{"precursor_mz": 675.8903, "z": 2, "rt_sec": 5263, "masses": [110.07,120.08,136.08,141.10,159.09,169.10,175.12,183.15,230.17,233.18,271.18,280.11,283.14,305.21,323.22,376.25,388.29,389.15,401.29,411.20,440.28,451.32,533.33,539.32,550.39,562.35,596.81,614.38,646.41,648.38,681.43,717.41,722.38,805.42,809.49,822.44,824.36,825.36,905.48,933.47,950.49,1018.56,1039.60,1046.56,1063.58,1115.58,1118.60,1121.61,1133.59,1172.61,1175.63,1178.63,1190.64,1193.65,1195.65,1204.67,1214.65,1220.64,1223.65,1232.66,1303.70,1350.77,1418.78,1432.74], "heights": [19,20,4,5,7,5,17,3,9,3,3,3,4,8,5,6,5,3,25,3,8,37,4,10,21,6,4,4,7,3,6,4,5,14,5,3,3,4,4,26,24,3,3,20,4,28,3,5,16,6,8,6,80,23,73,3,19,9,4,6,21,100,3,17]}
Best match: [TMTpro]-GSIC[Carbamidomethyl]LDILR
Probability: 0.90
Theoretical neutral mass: 1349.7662 Da | Explained intensity: 23% | Bond coverage: 5 of 8 | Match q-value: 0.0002 | Observed mass: 1349.766 Da | Order not shown by the fragments: G1-I3, L5-D6
Ions assigned: 175.12 -> y1 | 271.18 -> y2-NH3 | 305.21 -> whole tag | 401.29 -> y3 | 562.35 -> b3 | 722.38 -> b4 | 950.49 -> b6 | 1063.58 -> b7 | 1350.77 -> precursor

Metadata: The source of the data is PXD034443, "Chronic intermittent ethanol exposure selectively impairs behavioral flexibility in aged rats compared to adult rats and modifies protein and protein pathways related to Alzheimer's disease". The sample was taken from Rattus norvegicus. Recorded for this sample: material: hippocampus; time: young adult (8 weeks old at start); tmt mix: ethanol gavage and water gavage rats; fraction: 8. Digested with trypsin. Measurements were performed with Q Exactive HF as the instrument.